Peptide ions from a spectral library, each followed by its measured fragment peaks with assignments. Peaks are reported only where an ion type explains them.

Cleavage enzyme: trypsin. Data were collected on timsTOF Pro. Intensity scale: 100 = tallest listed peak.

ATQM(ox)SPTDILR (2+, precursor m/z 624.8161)
Ion at 283.145, int. 15 b3-H2O+
Ion at 401.288, int. 18 y3+
Ion at 448.187, int. 7 b4+
Ion at 714.413, int. 100 y6+
Ion at 801.446, int. 67 y7+
Ion at 884.482, int. 33 y8-CH4SO+
Ion at 948.486, int. 39 y8+
Ion at 1012.543, int. 6 y9-CH4SO+
Ion at 1058.528, int. 29 y9-H2O+
Ion at 1076.529, int. 11 y9+
Confidence in the match: 99%